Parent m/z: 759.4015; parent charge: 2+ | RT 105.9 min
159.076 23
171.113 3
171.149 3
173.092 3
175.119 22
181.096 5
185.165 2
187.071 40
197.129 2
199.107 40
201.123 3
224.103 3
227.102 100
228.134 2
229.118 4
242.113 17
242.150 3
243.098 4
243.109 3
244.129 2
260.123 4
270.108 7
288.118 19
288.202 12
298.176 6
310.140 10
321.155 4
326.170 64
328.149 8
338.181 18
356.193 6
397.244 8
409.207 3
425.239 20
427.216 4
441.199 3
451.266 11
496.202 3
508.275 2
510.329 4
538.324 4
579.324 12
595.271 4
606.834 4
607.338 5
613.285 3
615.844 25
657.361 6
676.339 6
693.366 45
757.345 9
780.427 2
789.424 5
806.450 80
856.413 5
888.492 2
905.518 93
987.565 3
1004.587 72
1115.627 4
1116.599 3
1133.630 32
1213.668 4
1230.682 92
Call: DATPEVVLNQLYR
Estimated probability: 99%
Modifications: none
Molecular formula: C67H108N18O22
Theoretical neutral mass: 1516.7886 Da
Intensity explained: 91%
Bonds covered: 11 of 12
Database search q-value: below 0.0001
Source protein: DNA gyrase subunit A (gyrA, Q5LRS4)
Peaks accounted for: 175.119 = y1, 338.181 = y2, 451.266 = y3, 579.324 = y4, 693.366 = y5, 806.450 = y6, 905.518 = y7, 1004.587 = y8, 1133.630 = y9, 1230.682 = y10, 615.844 = y10++, 187.071 = b2, 288.118 = b3, 613.285 = b6, 321.155 = y2-NH3, 676.339 = y5-NH3, 789.424 = y6-NH3, 888.492 = y7-NH3, 987.565 = y8-NH3, 1115.627 = y9-H2O, 1116.599 = y9-NH3, 606.834 = y10-H2O++, 657.361 = y11-H2O++, 270.108 = b3-H2O, 496.202 = b5-H2O, 595.271 = b6-H2O, 159.076 = a2, 260.123 = a3, 171.113 = internal-TP-CO, 173.092 = internal-AT, 181.096 = internal-TP-H2O, 199.107 = internal-TP, 201.123 = internal-EV-CO, 227.102 = internal-PE, 228.134 = internal-LN, 229.118 = internal-EV, 242.150 = internal-QL, 243.109 = internal-NQ, 310.140 = internal-TPE-H2O, 326.170 = internal-PEV, 328.149 = internal-TPE, 356.193 = internal-LNQ, 425.239 = internal-PEVV, 427.216 = internal-TPEV, 538.324 = internal-PEVVL, 607.338 = y10-H2O++ isotope

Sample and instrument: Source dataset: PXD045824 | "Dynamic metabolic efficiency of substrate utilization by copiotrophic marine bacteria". Species in the dataset: Alteromonas macleodii and Ruegeria pomeroyi DSS-3. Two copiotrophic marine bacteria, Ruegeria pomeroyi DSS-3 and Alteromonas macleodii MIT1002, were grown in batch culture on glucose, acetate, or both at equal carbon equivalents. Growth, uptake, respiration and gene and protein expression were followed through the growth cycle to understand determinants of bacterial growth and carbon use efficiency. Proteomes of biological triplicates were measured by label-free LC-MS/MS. Conditions of this sample: strain: DSS-3; material: cells; medium: acetate. Digestion protease: trypsin. Measured on Orbitrap Fusion.